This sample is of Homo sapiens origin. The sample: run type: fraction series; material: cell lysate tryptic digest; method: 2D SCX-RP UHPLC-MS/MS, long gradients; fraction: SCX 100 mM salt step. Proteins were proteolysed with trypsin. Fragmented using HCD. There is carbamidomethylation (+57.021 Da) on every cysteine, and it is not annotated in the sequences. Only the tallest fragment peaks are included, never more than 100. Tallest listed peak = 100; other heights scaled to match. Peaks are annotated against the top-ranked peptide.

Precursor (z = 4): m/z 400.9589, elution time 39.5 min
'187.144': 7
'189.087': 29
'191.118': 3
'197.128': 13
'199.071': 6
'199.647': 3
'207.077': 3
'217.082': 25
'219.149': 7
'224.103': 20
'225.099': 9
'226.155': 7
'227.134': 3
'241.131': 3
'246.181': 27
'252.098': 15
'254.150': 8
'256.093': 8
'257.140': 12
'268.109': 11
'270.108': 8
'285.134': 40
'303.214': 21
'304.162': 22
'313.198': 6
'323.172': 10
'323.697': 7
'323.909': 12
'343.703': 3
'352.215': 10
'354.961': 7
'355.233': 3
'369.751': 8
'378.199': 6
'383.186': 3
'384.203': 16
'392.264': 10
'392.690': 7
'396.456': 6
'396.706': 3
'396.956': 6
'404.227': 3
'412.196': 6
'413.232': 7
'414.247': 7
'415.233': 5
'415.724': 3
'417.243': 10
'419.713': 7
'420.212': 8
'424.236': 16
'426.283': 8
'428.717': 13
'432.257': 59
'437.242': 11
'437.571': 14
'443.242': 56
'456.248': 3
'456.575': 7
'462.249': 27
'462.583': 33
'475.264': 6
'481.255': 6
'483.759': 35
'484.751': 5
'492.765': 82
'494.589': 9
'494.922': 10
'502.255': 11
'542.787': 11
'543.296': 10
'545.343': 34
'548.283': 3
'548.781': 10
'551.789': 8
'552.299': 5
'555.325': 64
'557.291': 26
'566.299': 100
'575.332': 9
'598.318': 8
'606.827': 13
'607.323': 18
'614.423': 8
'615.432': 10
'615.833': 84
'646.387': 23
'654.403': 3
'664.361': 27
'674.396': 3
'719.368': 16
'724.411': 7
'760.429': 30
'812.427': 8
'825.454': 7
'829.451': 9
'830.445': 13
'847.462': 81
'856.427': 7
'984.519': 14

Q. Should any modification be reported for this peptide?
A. No modification to report.

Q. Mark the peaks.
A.
566.299  y9(2+)
615.833  y10(2+)
492.765  y8(2+)
847.462  y7
432.257  y3
443.242  y11(3+)
285.134  int FH
483.759  y8-H2O(2+)
545.343  y4
462.583  y12(3+) 13C
760.429  y6
189.087  a2
462.249  y12(3+)
664.361  y11(2+)
557.291  y9-H2O(2+)
217.082  b2
646.387  y5
303.214  y2
607.323  y10-NH3(2+)
424.236  y7(2+)
384.203  int VFH
984.519  y8
830.445  y7-NH3
197.128  int PV
606.827  y10-H2O(2+)
257.140  int FH-CO
829.451  y7-H2O
225.099  int HS
254.150  y6(3+)
270.108  int DGP
256.093  b3-H2O
414.247  y3-H2O
323.697  y5(2+)
481.255  int PVFH
199.071  b2-H2O
396.956  parent-H2O(4+) 13C2
396.456  parent-H2O(4+)
415.233  y3-NH3
396.706  parent-H2O(4+) 13C
415.724  y7-NH3(2+)

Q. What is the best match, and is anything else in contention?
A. TDGPVFHSNTLERK - 0.99

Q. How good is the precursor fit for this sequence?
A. m/z calculated: 400.9574. Resulting error: +3.7 ppm.

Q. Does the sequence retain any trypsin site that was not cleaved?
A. 1, after R13.